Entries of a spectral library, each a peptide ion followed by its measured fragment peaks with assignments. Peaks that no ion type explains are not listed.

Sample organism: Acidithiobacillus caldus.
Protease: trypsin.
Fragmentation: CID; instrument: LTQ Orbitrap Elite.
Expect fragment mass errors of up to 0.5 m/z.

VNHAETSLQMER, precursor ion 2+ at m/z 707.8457
351.2 173 b3
422.4 98 b4
551.4 134 b5
556.5 344 b10++
601.5 999 y10++
658.5 180 y11++ or y5-H2O
676.4 262 y5
763.5 129 y6
864.6 194 y7
993.7 328 y8
994.5 113 y8 13C
1064.8 273 y9
1065.7 125 y9 13C
Est. probability: 0.99

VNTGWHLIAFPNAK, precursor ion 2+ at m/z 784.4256
429.2 691 y4
576.3 494 y5
647.3 600 y6
678.1 928 y12++
760.4 612 y7
808.4 431 b7
873.5 584 y8
874.4 318 y8 13C
921.4 625 b8
992.5 478 b9
1010.6 901 y9
1139.6 999 b10
Est. probability: 0.99

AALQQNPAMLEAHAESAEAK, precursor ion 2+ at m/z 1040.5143
505.2 119 y5
609.3 105 b6-NH3
626.3 78 b6
634.3 90 y6
705.3 169 y7 or b7-H2O
842.4 304 y8
843.5 63 y8 13C
849.0 141 y16++
896.3 101 y9-NH3
903.9 65 y17-H2O++
908.5 85 b9-NH3
913.4 374 y9
914.3 99 y9 13C
925.4 103 b9
969.8 319 y18++
1021.5 76 b10-NH3
1155.5 361 y11
1156.5 128 y11 13C
1167.7 67 b11
1238.5 70 b12
1286.5 240 y12
1287.7 85 y12 13C
1357.6 81 y13
1375.7 105 b13
1376.6 65 b13 13C
1436.6 68 y14-H2O
1454.7 999 y14
1455.7 505 y14 13C
1568.7 300 y15
1569.7 169 y15 13C
1575.7 113 b15
1696.7 94 y16
1862.8 100 b18
Est. probability: 0.99